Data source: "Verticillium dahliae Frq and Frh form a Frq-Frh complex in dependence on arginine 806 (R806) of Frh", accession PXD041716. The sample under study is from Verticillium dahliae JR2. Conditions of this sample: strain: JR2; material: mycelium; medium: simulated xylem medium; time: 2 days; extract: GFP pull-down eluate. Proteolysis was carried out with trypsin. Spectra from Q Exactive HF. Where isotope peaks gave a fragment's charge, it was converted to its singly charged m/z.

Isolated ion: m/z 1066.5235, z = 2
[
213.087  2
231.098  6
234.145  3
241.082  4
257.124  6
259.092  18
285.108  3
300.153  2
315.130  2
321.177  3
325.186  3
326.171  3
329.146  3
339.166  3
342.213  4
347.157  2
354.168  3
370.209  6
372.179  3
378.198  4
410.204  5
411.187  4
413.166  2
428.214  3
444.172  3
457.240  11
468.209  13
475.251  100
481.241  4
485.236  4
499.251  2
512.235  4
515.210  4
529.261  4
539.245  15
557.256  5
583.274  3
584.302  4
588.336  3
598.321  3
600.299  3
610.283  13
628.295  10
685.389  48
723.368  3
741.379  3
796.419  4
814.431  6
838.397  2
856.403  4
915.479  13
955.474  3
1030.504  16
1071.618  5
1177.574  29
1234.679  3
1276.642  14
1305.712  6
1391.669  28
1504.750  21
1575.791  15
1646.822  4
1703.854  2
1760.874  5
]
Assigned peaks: a2 231.10; y2 234.15; b2-H2O 241.08; internal GGAA 257.12; b2 259.09; internal EIG 300.15; y3 321.18; internal PGSS 329.15; b3-H2O 354.17; b3 372.18; y4 378.20; b4-H2O 411.19; y5-H2O 457.24; b5-H2O 468.21; y5 475.25; a6 529.26; b6-H2O 539.25; b6 557.26; y6 588.34; a7 600.30; b7-H2O 610.28; b7 628.30; y7 685.39; b8-H2O 723.37; b8 741.38; y8-H2O 796.42; y8 814.43; b9-H2O 838.40; b9 856.40; y9 915.48; b10 955.47; y10 1030.50; y11 1177.57; y12 1276.64; y13 1391.67; y14 1504.75; y15 1575.79; y16 1646.82; y17 1703.85; y18 1760.87
Suggested sequence: EEIGGAALDVFDTEPLPGSSK - confident
Monoisotopic mass: 2131.0321 Da; Precursor mass error: +0.2 ppm; Explained intensity: 85%; Bonds covered: 18 of 20; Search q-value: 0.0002